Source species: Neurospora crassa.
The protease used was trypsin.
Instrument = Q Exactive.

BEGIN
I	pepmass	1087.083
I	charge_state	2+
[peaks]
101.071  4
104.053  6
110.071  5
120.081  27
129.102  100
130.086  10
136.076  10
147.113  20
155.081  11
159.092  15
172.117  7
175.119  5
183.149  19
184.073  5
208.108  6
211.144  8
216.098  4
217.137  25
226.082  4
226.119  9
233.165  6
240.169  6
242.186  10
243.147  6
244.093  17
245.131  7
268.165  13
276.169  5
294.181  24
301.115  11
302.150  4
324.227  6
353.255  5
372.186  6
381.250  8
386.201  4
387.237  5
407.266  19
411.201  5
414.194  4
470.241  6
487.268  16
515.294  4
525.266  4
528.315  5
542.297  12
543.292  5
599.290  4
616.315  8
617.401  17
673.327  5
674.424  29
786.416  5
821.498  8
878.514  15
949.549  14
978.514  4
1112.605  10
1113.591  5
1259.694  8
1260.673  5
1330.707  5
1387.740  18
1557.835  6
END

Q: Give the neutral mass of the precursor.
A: By the relation M = (m/z − 1.00728) × 2, M is 2172.151 Da.

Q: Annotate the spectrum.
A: 104.053 [imm. M]; 120.081 [imm. F]; 129.102 [y1-H2O]; 130.086 [y1-NH3]; 136.076 [imm. Y]; 147.113 [y1]; 155.081 [internal GP]; 183.149 [internal PI-CO]; 211.144 [internal PI]; 216.098 [internal NE-CO]; 217.137 [a2]; 226.082 [internal NE-H2O]; 242.186 [internal LK]; 243.147 [internal KN]; 244.093 [internal NE]; 245.131 [b2]; 268.165 [internal GPI]; 276.169 [y2-H2O]; 294.181 [y2]; 301.115 [internal NEG]; 302.150 [internal FGP]; 324.227 [internal PIL]; 372.186 [internal KNE]; 381.250 [internal GPIL]; 407.266 [y3]; 470.241 [b4-NH3]; 487.268 [b4]; 599.290 [b5-NH3]; 616.315 [b5]; 617.401 [y5]; 673.327 [b6]; 674.424 [y6]; 786.416 [b7]; 821.498 [y7]; 878.514 [y8]; 949.549 [y9]; 1112.605 [y10]; 1259.694 [y11]; 1330.707 [y12]; 1387.740 [y13]; 1557.835 [y15]

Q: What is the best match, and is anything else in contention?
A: MLKNEGIGAFYAGFGPILFK
Match probability: 0.99

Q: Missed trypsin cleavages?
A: 1 altogether: after K3.

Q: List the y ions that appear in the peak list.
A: y1, y2, y3, y5, y6, y7, y8, y9, y10, y11, y12, y13 and y15.